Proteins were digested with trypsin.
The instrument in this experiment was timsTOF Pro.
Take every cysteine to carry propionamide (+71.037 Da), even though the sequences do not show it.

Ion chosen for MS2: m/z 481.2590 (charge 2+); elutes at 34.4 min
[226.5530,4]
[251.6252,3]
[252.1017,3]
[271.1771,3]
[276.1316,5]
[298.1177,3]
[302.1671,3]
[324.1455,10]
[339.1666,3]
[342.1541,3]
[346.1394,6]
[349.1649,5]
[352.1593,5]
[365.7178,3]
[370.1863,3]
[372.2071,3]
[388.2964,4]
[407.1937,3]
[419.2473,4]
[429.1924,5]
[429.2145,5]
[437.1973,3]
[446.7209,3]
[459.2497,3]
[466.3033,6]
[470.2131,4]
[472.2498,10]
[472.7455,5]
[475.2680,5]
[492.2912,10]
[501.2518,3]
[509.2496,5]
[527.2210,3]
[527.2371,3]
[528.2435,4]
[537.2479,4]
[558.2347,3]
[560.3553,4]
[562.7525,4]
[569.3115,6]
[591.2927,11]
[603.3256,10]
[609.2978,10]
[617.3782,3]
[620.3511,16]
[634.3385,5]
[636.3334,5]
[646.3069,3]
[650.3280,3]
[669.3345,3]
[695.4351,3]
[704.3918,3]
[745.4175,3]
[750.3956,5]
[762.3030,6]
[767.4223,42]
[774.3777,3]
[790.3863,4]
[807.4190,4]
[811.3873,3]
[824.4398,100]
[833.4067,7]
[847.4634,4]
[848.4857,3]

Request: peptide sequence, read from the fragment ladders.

The precursor is at m/z 481.2590, its charge is 2+, and its neutral mass is 960.503 Da.

y ladder as read from the C-terminus, with water plus a proton (19.018) as the base:
y? 492.2912: +473.2734 = a gap of unknown composition
y? 620.3511: +128.0599 = Q
y? 767.4223: +147.0712 = F
y? 824.4398: +57.0175 = G
What remains between the final y ion and the whole peptide (MH+)? 137.07 = H

b-ion series, N-terminus onward, starting at 1.007 (a proton):
b? 342.1541: +341.1468 = a gap of unknown composition
b? 470.2131: +128.0590 = Q
b? 527.2371: +57.0240 = G
Remaining mass between the last b ion and MH+ - H2O: 416.26 = a gap of unknown composition

From these steps alone: HGFQG(416.26 Da).

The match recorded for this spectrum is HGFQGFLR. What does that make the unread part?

FLR weighs 416.254, for the gap of 416.26.
Whole peptide: calculated 960.493 Da, measured 960.503.

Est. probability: 0.99
Fragment matches:
492.2912,y4
620.3511,y5 +Q
767.4223,y6 +F
824.4398,y7 +G
342.1541,b3 +HGF
470.2131,b4 +Q
527.2371,b5 +G
271.1771,y2-NH3
475.2680,y4-NH3
603.3256,y5-NH3
302.1671,y5-NH3 2+
750.3956,y6-NH3
807.4190,y7-NH3
324.1455,b3-H2O
472.2498,precursor-H2O 2+
276.1316,internal FQ